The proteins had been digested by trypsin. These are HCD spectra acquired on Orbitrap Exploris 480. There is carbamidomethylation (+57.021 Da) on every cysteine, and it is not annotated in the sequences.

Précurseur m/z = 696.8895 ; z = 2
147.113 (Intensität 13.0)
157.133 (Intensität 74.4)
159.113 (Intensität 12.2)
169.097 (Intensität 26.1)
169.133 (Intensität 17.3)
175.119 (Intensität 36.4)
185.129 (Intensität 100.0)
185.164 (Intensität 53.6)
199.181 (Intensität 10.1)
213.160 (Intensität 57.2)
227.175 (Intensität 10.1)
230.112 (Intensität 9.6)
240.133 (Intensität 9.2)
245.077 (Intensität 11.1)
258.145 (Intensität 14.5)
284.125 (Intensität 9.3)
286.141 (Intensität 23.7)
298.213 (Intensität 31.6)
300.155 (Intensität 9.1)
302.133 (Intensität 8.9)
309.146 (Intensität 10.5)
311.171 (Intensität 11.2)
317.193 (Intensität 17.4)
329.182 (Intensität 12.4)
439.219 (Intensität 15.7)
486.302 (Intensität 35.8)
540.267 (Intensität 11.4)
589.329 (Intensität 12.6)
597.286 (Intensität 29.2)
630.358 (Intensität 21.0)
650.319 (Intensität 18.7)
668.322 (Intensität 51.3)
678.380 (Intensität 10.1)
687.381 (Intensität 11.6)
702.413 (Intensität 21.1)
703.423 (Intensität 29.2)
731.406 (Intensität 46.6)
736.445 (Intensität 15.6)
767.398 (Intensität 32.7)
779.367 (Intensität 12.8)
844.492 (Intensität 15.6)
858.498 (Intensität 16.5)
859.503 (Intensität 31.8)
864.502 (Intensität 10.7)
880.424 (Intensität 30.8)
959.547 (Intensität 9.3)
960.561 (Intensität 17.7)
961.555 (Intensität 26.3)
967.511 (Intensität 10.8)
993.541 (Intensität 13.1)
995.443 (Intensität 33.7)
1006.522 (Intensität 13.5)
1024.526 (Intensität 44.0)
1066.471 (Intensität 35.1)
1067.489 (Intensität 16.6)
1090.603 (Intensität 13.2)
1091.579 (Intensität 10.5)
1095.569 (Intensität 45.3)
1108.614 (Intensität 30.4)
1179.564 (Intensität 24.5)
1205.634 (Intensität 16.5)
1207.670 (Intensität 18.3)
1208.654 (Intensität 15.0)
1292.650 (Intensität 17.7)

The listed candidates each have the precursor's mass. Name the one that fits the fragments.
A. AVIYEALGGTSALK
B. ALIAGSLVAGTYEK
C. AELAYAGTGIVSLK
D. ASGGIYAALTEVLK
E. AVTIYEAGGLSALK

B. Matched b and y ions stand at 1 for A, 12 for B, 1 for C, 1 for D and 1 for E.

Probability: 0.99
Interpreted peaks: b2 at 185.129, a2 at 157.133, y6 at 668.322, y11 at 1095.569, y10 at 1024.526, y7 at 767.398, b3 at 298.213, y5 at 597.286, y6-H2O at 650.319, y3 at 439.219, y12 at 1208.654, y2-H2O at 258.145, y10-H2O at 1006.522, y1 at 147.113, internal-IAGS at 329.182, y4 at 540.267, y9 at 967.511, internal-AGT at 230.112